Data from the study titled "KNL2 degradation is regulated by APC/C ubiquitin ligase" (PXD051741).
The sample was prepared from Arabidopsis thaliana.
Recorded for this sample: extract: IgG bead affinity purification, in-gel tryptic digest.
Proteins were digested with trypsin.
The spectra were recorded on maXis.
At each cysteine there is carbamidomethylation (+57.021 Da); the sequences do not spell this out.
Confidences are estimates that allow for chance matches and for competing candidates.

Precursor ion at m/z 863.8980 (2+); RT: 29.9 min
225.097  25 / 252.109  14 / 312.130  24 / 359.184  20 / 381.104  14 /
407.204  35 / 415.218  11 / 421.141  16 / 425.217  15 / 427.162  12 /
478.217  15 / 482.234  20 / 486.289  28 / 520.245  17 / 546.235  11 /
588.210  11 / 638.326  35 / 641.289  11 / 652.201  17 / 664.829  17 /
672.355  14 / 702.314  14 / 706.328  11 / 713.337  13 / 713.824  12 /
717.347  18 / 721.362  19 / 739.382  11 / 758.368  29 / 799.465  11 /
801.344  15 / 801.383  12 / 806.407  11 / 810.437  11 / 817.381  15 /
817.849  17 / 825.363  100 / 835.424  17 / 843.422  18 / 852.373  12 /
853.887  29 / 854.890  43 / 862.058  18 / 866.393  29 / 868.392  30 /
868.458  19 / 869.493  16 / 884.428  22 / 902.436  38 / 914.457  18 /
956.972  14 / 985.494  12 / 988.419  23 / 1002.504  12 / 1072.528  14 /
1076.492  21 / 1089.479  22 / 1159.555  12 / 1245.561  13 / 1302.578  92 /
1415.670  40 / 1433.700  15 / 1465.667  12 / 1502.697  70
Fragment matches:
mz,ion
478.217,y4
641.289,y5 +Y
825.363,y7 +PS
988.419,y8 +Y
1089.479,y9 +T
1245.561,y11 +GV
1302.578,y12 +G
1415.670,y13 +I
1502.697,y14 +S
225.097,b2 +SH
312.130,b3 +S
425.217,b4 +I
482.234,b5 +G
638.326,b7 +GV
739.382,b8 +T
902.436,b9 +Y
1465.667,b14
407.204,b4-H2O
721.362,b8-H2O
884.428,b9-H2O
854.890,precursor-H2O++
Suggested sequence: SHSIGGVTYPSYTDDK
Estimated confidence: 99%
Elemental formula: C75H111N19O28; Matched intensity: 50%; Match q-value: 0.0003; Precursor neutral mass: 1725.781 Da; Order not fixed by the main ion series: S1-H2, G6-V7, P10-S11, T13-D14, D15-K16